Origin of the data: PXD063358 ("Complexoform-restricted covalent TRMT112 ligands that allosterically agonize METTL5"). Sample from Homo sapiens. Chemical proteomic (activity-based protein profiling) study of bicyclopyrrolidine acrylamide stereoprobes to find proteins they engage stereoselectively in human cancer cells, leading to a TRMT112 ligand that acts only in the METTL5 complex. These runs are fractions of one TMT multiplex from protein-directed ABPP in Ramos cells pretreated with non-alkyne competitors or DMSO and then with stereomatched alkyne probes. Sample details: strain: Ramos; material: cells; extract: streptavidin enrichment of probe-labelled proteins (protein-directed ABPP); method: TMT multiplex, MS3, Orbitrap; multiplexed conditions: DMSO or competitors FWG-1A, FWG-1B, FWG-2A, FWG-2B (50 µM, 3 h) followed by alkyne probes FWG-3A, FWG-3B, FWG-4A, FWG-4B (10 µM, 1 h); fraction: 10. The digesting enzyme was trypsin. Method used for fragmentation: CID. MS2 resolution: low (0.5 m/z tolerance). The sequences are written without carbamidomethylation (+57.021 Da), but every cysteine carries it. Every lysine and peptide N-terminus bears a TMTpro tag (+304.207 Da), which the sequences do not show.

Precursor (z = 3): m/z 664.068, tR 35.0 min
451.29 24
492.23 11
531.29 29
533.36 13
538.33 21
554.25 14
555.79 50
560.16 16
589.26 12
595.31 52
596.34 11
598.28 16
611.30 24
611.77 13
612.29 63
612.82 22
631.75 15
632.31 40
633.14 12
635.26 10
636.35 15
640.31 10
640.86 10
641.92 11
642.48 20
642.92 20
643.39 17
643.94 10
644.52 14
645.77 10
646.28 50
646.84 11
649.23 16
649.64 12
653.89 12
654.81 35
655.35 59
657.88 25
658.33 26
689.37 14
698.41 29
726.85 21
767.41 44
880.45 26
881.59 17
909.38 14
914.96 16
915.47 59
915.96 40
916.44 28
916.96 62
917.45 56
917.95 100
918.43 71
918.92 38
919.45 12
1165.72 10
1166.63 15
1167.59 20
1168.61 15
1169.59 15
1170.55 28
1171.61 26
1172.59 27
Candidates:
#1 KNMQLTAGSK (confident, 99%)
PTMs: only the fixed ones; Elemental formula: C68[13C]21H155N17[15N]6O24S; Intensity explained: 23%; Backbone bonds with an ion: 5 of 9; Observed mass: 1989.182 Da; Order taken from the database: K1-Q4, T6-A7
Peaks accounted for: {"451.29": "y1", "538.33": "y2", "555.79": "b4++", "595.31": "y3", "596.34": "y3 isotope", "612.29": "b5++", "658.33": "p-H2O+++", "698.41": "b7++", "726.85": "b8++", "767.41": "y5", "880.45": "y6", "881.59": "y6 isotope"}